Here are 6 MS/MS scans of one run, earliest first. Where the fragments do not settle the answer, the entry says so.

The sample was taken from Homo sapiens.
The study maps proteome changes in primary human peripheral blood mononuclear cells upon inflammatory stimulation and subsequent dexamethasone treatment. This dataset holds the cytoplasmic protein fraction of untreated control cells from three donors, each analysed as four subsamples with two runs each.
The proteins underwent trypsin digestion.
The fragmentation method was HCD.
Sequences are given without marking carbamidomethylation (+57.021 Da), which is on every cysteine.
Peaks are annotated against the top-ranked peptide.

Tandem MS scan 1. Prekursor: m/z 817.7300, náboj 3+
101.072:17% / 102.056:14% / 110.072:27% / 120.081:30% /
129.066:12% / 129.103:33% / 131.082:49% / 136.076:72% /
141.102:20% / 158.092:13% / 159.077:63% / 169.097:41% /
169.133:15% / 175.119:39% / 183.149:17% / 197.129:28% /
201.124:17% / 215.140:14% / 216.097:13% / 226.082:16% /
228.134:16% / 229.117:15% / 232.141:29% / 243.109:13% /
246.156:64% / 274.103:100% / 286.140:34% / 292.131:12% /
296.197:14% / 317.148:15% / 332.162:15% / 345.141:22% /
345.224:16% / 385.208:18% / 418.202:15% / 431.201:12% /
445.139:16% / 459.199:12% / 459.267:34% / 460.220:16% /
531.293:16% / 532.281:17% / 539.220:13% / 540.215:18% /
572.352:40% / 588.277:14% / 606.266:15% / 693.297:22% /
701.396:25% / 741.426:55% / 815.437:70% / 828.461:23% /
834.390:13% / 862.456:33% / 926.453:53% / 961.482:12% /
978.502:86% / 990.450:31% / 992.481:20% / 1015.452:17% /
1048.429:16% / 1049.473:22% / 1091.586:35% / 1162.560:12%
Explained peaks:
| m/z | ion |
|---|---|
| 175.119 | y1 |
| 232.141 | y2 |
| 345.224 | y3 |
| 459.267 | y4 |
| 572.352 | y5 |
| 701.396 | y6 |
| 815.437 | y7 |
| 978.502 | y8 |
| 1091.586 | y9 |
| 159.077 | b2 |
| 274.103 | b3 |
| 345.141 | b4 |
| 158.092 | y1-NH3 |
| 961.482 | y8-NH3 |
| 131.082 | a2 |
| 317.148 | a4 |
| 141.102 | internal AP-CO |
| 169.097 | internal AP |
| 228.134 | internal LN |
| 243.109 | internal QN |
| 292.131 | internal YQ |
| 332.162 | internal PAY |
| 460.220 | internal PAYQ |
| 588.277 | internal PAYQQ |
| 101.072 | Imm-Q |
| 102.056 | Imm-E |
| 136.076 | Imm-Y |
Peptide candidates:
- SADAPAYQQGQNQLYNELNLGR at M+1, fairly confident, 90%
Monoisotopic mass: 2449.1622 Da

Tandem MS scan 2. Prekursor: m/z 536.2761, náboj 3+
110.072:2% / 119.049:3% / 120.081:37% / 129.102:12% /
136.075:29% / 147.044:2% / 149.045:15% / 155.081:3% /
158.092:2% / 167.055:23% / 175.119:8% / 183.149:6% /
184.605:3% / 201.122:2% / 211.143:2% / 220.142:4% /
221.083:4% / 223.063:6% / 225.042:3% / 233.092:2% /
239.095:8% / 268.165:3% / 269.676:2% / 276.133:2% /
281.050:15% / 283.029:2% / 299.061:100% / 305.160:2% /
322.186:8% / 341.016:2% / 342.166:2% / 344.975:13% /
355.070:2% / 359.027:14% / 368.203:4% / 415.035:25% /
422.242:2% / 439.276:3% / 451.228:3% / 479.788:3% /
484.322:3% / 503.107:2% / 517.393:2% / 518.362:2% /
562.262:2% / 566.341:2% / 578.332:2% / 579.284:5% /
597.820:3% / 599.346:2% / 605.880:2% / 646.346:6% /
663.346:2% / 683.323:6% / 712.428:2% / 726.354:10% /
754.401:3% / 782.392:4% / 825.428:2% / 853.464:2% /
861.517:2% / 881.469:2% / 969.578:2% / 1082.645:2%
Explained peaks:
| m/z | ion |
|---|---|
| 175.119 | y1 |
| 322.186 | y2 |
| 451.228 | y3 |
| 579.284 | y4 |
| 726.354 | y5 |
| 825.428 | y6 |
| 597.820 | y9++ |
| 646.346 | y10++ |
| 683.323 | b6 |
| 342.166 | b6++ |
| 782.392 | b7 |
| 158.092 | y1-NH3 |
| 305.160 | y2-NH3 |
| 562.262 | y4-NH3 |
| 754.401 | a7 |
| 368.203 | internal PNR |
| 566.341 | internal PNRVV |
| 120.081 | Imm-F |
Peptide candidates:
- [Gln->pyro-Glu]-QGFPNRVVFQEFR, confident, 99%
Monoisotopic mass: 1605.8052 Da; Precursor mass error: +0.8 ppm

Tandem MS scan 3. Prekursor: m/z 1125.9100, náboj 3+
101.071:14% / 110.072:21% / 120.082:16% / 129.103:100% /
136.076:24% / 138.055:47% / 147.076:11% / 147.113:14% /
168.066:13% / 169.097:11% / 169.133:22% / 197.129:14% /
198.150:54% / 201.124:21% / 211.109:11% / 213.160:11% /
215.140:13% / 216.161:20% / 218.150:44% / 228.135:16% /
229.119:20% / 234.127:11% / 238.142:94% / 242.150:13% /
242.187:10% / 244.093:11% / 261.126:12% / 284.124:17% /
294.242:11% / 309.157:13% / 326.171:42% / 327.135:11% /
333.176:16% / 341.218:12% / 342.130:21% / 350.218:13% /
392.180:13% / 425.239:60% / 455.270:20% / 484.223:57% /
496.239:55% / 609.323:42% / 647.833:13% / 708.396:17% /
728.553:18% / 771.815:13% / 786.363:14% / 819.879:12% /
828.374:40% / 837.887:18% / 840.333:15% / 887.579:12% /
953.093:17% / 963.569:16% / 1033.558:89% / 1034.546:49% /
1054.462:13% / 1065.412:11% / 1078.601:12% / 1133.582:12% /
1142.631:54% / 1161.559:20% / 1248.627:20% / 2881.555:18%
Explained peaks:
| m/z | ion |
|---|---|
| 147.113 | y1 |
| 218.150 | y2 |
| 333.176 | y3 |
| 496.239 | y4 |
| 609.323 | y5 |
| 708.396 | y6 |
| 1033.558 | y9 |
| 1248.627 | y11 |
| 242.187 | b2 |
| 1161.559 | b10 |
| 129.103 | y1-H2O |
| 201.124 | y2-NH3 |
| 828.374 | b15-H2O++ |
| 284.124 | internal PAD |
| 326.171 | internal PVE |
| 341.218 | internal IVQ |
| 342.130 | internal PED |
| 392.180 | internal IYD |
| 425.239 | internal PVEV |
| 101.071 | Imm-Q |
| 120.082 | Imm-F |
| 136.076 | Imm-Y |
Peptide candidates:
- IKFETNPEDSPADQTLIVQSQPVEVIYDAK at M+1, fairly confident, 85%
- something else, doubtful, 15%
Monoisotopic mass: 3373.6929 Da

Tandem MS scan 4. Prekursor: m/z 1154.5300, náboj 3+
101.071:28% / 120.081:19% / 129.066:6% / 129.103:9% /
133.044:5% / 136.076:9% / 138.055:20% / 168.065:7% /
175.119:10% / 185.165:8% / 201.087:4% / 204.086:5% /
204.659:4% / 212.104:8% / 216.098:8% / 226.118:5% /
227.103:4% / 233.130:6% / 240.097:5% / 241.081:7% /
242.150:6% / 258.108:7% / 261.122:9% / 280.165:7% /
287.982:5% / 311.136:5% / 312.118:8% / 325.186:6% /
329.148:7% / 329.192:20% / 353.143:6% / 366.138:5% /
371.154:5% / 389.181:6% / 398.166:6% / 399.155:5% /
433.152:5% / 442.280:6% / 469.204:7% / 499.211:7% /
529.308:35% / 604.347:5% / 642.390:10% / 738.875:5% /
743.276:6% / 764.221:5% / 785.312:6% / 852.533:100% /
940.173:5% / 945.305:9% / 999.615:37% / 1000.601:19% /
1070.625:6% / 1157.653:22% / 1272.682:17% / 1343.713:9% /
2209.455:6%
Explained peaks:
| m/z | ion |
|---|---|
| 175.119 | y1 |
| 329.192 | y3 |
| 442.280 | y4 |
| 529.308 | y5 |
| 642.390 | y6 |
| 852.533 | y8 |
| 999.615 | y9 |
| 1070.625 | y10 |
| 1157.653 | y11 |
| 1272.682 | y12 |
| 1343.713 | y13 |
| 398.166 | b4-H2O |
| 399.155 | b4-NH3 |
| 469.204 | b5-H2O |
| 201.087 | internal EA |
| 216.098 | internal SQ |
| 240.097 | internal QE-H2O |
| 258.108 | internal QE |
| 311.136 | internal QEA-H2O |
| 329.148 | internal QEA |
| 371.154 | internal PSGE |
| 499.211 | internal PSGEQ |
| 101.071 | Imm-Q |
| 120.081 | Imm-F |
Peptide candidates:
- ASQEASTEDPSGEQAQEEDQADSAFPLLSLGPR at M+1, fairly confident, 90%
Monoisotopic mass: 3459.5550 Da

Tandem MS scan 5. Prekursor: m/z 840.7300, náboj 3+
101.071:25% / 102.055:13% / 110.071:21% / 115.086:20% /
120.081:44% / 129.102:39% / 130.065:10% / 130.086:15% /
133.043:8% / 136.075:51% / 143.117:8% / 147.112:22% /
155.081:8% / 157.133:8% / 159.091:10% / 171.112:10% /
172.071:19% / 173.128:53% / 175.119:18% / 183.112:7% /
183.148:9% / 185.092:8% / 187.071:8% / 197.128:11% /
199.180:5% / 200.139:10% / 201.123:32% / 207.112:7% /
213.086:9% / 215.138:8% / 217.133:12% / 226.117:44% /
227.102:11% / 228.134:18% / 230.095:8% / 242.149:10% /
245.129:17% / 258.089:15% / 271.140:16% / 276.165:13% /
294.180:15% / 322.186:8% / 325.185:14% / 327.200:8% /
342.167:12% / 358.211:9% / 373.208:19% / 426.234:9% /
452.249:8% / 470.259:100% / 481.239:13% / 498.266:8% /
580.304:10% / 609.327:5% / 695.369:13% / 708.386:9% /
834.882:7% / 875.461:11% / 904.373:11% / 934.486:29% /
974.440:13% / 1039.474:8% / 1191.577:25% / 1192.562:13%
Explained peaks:
| m/z | ion |
|---|---|
| 147.112 | y1 |
| 609.327 | y5 |
| 708.386 | y6 |
| 934.486 | y8 |
| 1191.577 | y10 |
| 904.373 | b9 |
| 129.102 | y1-H2O |
| 130.086 | y1-NH3 |
| 101.071 | Imm-Q |
| 102.055 | Imm-E |
| 120.081 | Imm-F |
| 133.043 | Imm-C(cam) |
| 136.075 | Imm-Y |
Peptide candidates:
- DGGQN[Deamidated]GFNIPQVTPCPEVGEYLK, leaning, 70%
- DGGQNGFN[Deamidated]IPQVTPCPEVGEYLK, doubtful, 10%
- DGGQ[Deamidated]NGFNIPQVTPCPEVGEYLK, doubtful, 5%
The doubt is over which residue is modified.

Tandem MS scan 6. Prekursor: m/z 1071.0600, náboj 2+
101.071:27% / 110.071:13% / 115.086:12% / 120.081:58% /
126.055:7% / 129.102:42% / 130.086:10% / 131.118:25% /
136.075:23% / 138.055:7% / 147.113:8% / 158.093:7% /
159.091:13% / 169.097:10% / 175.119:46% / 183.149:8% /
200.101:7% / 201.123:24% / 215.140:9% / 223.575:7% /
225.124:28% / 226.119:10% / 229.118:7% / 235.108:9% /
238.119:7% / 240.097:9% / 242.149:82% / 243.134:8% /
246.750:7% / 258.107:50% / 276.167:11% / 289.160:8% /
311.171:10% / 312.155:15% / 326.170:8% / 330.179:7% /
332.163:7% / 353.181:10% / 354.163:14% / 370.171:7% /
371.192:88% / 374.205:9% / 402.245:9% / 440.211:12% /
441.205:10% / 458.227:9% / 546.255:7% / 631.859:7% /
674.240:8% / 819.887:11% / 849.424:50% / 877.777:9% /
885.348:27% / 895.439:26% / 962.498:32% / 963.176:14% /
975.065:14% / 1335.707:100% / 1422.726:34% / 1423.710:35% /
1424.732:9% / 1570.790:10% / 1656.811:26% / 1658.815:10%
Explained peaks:
| m/z | ion |
|---|---|
| 175.119 | y1 |
| 289.160 | y2 |
| 402.245 | y3 |
| 849.424 | y7 |
| 962.498 | y8 |
| 1335.707 | y11 |
| 1422.726 | y12 |
| 242.149 | b2 |
| 371.192 | b3 |
| 158.093 | y1-NH3 |
| 225.124 | b2-NH3 |
| 353.181 | b3-H2O |
| 354.163 | b3-NH3 |
| 201.123 | internal LS |
| 215.140 | internal EL-CO |
| 235.108 | internal SF |
| 240.097 | internal QE-H2O |
| 243.134 | internal EL |
| 258.107 | internal QE |
| 374.205 | internal PYL |
| 458.227 | internal QELS |
| 101.071 | Imm-Q |
| 120.081 | Imm-F |
| 136.075 | Imm-Y |
Peptide candidates:
- IQELSFSPYLISCTVINR at M+1, fairly confident, 90%
Monoisotopic mass: 2139.1034 Da